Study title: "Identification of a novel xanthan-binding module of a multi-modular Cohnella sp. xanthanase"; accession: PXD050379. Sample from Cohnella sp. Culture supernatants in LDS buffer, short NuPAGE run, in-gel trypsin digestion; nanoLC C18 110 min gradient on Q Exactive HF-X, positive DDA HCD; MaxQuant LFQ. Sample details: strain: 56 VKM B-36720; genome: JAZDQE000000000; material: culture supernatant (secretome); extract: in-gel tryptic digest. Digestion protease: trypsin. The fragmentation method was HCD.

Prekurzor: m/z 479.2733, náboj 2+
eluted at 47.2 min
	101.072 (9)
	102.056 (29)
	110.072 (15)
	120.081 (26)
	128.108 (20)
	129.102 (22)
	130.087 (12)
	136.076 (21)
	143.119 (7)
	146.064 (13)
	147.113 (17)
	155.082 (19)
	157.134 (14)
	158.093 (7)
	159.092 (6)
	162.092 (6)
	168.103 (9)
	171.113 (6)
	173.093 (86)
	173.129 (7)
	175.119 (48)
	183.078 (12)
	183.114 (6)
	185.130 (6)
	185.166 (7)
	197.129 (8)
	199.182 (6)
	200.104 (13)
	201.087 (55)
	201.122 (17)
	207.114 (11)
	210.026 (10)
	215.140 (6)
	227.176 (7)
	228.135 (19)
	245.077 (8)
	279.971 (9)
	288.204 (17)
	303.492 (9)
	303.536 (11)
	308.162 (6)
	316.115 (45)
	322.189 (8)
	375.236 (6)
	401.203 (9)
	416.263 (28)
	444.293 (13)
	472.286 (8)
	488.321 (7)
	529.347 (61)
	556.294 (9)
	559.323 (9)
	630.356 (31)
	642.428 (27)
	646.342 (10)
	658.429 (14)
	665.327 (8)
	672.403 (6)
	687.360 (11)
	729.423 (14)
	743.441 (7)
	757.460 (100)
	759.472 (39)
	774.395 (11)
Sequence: AEDILQIR 99%
Error: +3.1 ppm; Backbone bonds with an ion: 6 of 7; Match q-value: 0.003
Peak assignments: immonium Q (101.072) | immonium E (102.056) | y1-NH3 (158.093) | a2 (173.093) | y1 (175.119) | b2-H2O (183.078) | int. IL-CO (199.182) | b2 (201.087) | int. IL (227.176) | int. ED (245.077) | y2 (288.204) | b3 (316.115) | y3 (416.263) | y4 (529.347) | y5 (642.428) | y6 (757.460)